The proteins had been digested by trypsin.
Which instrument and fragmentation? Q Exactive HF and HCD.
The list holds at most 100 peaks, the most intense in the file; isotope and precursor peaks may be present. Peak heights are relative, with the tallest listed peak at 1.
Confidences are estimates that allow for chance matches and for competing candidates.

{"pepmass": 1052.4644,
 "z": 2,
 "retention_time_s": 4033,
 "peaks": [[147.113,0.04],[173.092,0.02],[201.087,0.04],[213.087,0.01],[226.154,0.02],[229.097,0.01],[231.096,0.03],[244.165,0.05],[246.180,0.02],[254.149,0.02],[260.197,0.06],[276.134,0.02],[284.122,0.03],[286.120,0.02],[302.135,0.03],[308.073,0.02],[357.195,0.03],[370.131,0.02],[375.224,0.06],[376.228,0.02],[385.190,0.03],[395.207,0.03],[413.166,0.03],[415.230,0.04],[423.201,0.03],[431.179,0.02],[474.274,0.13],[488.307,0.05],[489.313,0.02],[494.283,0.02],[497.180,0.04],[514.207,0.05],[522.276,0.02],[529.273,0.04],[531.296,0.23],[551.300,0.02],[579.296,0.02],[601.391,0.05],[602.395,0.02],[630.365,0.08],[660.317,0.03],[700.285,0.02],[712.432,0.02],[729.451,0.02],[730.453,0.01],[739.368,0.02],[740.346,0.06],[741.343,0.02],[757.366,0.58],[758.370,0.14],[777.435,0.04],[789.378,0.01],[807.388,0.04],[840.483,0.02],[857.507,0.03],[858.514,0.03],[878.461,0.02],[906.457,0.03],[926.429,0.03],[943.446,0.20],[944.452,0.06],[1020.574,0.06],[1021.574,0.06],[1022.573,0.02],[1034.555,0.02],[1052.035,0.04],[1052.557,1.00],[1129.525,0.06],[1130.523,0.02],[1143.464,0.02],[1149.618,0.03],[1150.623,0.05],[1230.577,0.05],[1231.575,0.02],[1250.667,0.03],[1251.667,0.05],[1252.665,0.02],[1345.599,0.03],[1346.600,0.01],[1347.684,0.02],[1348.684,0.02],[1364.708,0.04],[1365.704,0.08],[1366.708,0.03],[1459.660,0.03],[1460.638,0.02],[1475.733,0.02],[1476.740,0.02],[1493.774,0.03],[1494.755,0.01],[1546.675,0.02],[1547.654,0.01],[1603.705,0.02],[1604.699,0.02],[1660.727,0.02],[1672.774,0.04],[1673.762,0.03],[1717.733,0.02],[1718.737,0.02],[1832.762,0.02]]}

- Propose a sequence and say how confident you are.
  * GTIDGGGSNDTWWPMNGNPK (0.99)

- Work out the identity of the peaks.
  147.113 y1, 226.154 y2-H2O, 244.165 y2, 254.149 b3-H2O, 415.230 y4, 514.207 int PMNGN, 529.273 y5, 660.317 y6, 740.346 y7-NH3, 741.343 y7-NH3 isotope, 757.366 y7, 758.370 y7 isotope, 943.446 y8, 944.452 y8 isotope, 1129.525 y9, 1130.523 y9 isotope, 1143.464 b12-H2O, 1230.577 y10, 1231.575 y10 isotope, 1345.599 y11, 1346.600 y11 isotope, 1546.675 y13, 1603.705 y14, 1604.699 y14 isotope, 1660.727 y15, 1717.733 y16, 1718.737 y16 isotope, 1832.762 y17